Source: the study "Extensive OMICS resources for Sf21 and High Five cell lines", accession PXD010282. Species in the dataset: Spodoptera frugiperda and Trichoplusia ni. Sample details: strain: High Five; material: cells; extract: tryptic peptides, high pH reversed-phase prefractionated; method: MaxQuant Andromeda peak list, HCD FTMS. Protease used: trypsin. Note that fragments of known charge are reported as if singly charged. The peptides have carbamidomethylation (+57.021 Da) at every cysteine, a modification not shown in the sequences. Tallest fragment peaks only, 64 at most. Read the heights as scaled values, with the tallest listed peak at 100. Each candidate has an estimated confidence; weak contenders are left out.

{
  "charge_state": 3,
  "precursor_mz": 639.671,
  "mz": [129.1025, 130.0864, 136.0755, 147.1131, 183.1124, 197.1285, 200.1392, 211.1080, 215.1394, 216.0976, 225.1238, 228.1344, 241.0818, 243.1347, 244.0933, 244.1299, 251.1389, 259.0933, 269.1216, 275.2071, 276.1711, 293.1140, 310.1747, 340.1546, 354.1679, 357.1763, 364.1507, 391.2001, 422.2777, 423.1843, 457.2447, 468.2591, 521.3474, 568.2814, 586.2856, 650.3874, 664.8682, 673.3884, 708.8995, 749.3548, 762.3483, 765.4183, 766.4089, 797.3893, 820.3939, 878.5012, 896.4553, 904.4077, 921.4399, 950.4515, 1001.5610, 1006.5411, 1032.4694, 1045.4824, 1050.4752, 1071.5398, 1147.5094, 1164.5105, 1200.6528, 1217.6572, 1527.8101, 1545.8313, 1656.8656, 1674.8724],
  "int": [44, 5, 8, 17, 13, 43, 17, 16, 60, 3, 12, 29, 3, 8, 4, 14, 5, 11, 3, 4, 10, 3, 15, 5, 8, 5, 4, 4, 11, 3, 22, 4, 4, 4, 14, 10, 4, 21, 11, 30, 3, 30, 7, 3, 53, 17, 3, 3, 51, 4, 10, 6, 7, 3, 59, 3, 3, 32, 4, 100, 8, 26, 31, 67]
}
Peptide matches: {"EIEEAKPNGALDEVFKK": "confident"}
Monoisotopic mass: 1915.9891 Da
Share of listed intensity explained: 53%
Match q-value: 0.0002
Measured neutral mass: 1915.991 Da
Residues whose order the peaks leave open: E1-I2, P7-A10
Annotated peaks:
* 147.1131 = y1
* 275.2071 = y2
* 422.2777 = y3
* 521.3474 = y4
* 650.3874 = y5
* 765.4183 = y6
* 878.5012 = y7
* 1217.6572 = y11
* 673.3884 = y12++
* 708.8995 = y13++
* 1545.8313 = y14
* 1674.8724 = y15
* 243.1347 = b2
* 129.1025 = y1-H2O
* 130.0864 = y1-NH3
* 664.8682 = y12-NH3++
* 1527.8101 = y14-H2O
* 1656.8656 = y15-H2O
* 225.1238 = b2-H2O
* 354.1679 = b3-H2O
* 950.4515 = b9-H2O
* 568.2814 = b11-NH3++
* 215.1394 = a2
* 200.1392 = internal-AK
* 241.0818 = internal-EE-H2O
* 259.0933 = internal-EE
* 276.1711 = internal-FK
* 357.1763 = internal-GALD